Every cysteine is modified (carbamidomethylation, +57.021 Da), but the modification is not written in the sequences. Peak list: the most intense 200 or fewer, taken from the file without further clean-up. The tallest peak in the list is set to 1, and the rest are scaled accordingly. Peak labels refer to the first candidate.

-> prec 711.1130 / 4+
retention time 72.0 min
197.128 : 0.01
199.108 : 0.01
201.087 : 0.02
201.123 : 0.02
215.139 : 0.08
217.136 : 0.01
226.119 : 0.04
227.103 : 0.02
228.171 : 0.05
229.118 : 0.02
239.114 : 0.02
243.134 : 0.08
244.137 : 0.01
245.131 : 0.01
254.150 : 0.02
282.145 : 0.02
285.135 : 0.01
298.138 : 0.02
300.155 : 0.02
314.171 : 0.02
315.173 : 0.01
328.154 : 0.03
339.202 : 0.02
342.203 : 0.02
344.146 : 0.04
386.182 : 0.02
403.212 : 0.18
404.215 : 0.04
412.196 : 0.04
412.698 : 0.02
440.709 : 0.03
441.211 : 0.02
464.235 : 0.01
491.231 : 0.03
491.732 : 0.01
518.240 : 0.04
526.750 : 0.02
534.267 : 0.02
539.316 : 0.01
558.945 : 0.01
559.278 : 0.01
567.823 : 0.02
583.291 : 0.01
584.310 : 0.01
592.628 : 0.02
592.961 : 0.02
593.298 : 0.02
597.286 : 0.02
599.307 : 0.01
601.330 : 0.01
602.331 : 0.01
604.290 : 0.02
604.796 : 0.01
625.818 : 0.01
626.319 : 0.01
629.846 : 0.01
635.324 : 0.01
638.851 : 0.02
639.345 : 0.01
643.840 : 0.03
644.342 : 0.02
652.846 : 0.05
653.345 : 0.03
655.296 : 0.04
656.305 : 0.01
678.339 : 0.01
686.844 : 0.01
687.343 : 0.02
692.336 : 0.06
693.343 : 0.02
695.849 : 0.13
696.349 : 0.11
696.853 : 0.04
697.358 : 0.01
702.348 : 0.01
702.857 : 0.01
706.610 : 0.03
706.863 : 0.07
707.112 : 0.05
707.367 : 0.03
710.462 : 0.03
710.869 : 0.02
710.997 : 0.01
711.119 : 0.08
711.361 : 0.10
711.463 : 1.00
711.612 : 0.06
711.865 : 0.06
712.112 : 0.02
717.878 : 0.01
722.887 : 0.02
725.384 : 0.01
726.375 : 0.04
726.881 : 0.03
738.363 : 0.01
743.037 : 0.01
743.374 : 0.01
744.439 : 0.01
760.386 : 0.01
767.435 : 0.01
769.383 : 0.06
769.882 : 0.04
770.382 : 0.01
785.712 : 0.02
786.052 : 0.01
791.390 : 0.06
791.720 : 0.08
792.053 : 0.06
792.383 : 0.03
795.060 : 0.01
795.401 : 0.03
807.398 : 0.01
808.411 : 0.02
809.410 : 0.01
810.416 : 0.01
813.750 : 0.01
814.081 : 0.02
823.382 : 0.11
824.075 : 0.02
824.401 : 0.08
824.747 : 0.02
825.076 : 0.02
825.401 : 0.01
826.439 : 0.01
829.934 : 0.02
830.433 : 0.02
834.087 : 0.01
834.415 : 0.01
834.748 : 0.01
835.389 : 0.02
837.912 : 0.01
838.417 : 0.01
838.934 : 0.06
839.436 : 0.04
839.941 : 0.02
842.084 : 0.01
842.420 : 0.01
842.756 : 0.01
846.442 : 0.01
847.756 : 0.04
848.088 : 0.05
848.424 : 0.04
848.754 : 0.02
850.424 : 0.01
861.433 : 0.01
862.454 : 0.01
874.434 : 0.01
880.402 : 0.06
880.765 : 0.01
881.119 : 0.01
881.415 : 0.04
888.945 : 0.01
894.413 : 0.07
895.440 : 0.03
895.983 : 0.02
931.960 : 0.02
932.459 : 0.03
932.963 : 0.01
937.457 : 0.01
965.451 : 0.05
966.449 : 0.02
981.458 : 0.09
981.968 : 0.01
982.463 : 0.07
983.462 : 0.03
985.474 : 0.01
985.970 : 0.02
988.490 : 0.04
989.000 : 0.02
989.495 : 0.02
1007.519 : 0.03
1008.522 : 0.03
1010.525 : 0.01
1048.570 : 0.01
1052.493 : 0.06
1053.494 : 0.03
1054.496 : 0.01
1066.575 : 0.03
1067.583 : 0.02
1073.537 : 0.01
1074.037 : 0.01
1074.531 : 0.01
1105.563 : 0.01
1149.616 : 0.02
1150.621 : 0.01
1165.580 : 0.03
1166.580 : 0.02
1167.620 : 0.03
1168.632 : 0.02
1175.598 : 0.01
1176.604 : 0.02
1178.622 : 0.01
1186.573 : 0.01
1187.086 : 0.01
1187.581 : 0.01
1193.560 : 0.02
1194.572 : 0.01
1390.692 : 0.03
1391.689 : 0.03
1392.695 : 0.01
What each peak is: 199.108 int PE-CO, 201.087 int EA, 215.139 a2, 226.119 int PQ, 227.103 int PE, 228.171 int VK, 239.114 int TH, 243.134 b2, 244.137 b2 isotope, 285.135 int HF, 298.138 int PEA, 300.155 int LAD, 314.171 int EAL, 328.154 y5²⁺, 339.202 int PQI, 342.203 b3, 386.182 y3-NH3, 403.212 y3, 404.215 y3 isotope, 412.196 y7²⁺, 412.698 y7²⁺ isotope, 440.709 y8²⁺, 441.211 y8²⁺ isotope, 464.235 y13³⁺, 491.231 y9²⁺, 491.732 y9²⁺ isotope, 518.240 y4, 526.750 y10²⁺, 558.945 y15³⁺, 559.278 y15³⁺ isotope, 583.291 y11²⁺, 584.310 b11²⁺, 592.628 y16³⁺, 592.961 y16³⁺ isotope, 593.298 y16³⁺ 2nd isotope, 597.286 int PEALAD, 625.818 y23⁴⁺, 643.840 b12-H2O²⁺, 644.342 b12-H2O²⁺ isotope, 652.846 b12²⁺, 653.345 b12²⁺ isotope, 655.296 y5, 656.305 y5 isotope, 686.844 y13-H2O²⁺, 687.343 y13-NH3²⁺, 692.336 y19³⁺, 695.849 y13²⁺, 696.349 y13²⁺ isotope, 696.853 y13²⁺ 2nd isotope, 697.358 y13²⁺ 3rd isotope, 706.610 p-H2O⁴⁺, 706.863 p-NH3⁴⁺, 707.112 p-NH3⁴⁺ isotope, 707.367 p-NH3⁴⁺ 2nd isotope, 711.119 p⁴⁺, 726.375 b13²⁺, 726.881 b13²⁺ isotope, 760.386 y14-H2O²⁺, 767.435 b7, 769.383 y14²⁺, 769.882 y14²⁺ isotope, 770.382 y14²⁺ 2nd isotope, 791.390 y22³⁺, 791.720 y22³⁺ isotope, 792.053 y22³⁺ 2nd isotope, 792.383 y22³⁺ 3rd isotope, 813.750 b23³⁺, 814.081 b23³⁺ isotope, 823.382 y7, 829.934 b15-H2O²⁺, 830.433 b15-H2O²⁺ isotope, 834.087 y23³⁺, 834.415 y23³⁺ isotope, 834.748 y23³⁺ 2nd isotope, 837.912 y15²⁺, 838.417 y15²⁺ isotope, 838.934 b15²⁺, 839.436 b15²⁺ isotope, 839.941 b15²⁺ 2nd isotope, 880.402 y8, 981.458 y9, 982.463 y9 isotope, 983.462 y9 2nd isotope, 1048.570 b10-H2O, 1052.493 y10, 1053.494 y10 isotope, 1054.496 y10 2nd isotope, 1066.575 b10, 1067.583 b10 isotope, 1073.537 y20²⁺, 1074.037 y20²⁺ isotope, 1074.531 y20²⁺ 2nd isotope, 1149.616 b11-H2O, 1150.621 b11-H2O isotope, 1165.580 y11, 1166.580 y11 isotope, 1167.620 b11, 1168.632 b11 isotope, 1186.573 y22²⁺, 1390.692 y13, 1391.689 y13 isotope, 1392.695 y13 2nd isotope
First choice: EIVKPEALADTHFPQIATGPAHDPMR
Confidence: 0.99
Calculated monoisotopic mass: 2840.4279 Da; Bond coverage: 17 of 25; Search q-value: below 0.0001; Order not shown by the fragments: E1-I2, P5-E6, L8-D10, P14-Q15, P20-A21, P24-R26

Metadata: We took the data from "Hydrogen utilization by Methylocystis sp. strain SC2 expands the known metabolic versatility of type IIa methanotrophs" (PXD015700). The origin of the sample is Methylocystis hydrogenophila. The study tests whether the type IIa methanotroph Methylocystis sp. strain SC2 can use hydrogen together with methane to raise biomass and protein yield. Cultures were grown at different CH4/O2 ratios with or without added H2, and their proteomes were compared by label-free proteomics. The digest was prepared with trypsin. What were the spectra measured on? Q Exactive.